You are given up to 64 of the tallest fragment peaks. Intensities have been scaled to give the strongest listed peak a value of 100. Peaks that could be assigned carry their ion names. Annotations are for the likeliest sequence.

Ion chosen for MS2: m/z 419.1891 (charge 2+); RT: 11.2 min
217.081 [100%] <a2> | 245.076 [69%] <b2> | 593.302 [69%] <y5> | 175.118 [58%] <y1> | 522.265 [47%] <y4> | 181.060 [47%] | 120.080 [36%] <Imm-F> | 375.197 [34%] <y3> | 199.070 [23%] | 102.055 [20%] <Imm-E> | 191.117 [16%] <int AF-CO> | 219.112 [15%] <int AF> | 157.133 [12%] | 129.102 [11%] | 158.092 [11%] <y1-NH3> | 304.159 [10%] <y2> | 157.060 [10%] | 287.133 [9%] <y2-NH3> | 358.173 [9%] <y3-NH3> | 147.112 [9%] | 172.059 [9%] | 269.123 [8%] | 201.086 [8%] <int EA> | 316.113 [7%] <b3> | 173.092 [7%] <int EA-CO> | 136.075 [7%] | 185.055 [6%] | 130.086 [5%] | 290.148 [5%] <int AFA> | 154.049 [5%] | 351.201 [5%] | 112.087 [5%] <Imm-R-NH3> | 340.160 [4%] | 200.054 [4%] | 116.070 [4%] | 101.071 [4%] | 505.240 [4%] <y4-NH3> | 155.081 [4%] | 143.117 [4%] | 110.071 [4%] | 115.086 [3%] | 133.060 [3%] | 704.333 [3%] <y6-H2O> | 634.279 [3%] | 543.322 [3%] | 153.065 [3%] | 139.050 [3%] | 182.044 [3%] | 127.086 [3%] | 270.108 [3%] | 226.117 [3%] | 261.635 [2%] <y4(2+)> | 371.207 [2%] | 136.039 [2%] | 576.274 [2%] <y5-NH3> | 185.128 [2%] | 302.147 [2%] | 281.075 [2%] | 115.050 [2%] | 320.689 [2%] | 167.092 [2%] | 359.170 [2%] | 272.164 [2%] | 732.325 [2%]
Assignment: DEAFAER
Confidence in the match: 99%
Next best: none
Error: -3.3 ppm; Matched intensity: 70%; Backbone bonds with an ion: 5 of 6

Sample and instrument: The proteins underwent trypsin digestion. Acquired on Q Exactive HF with HCD.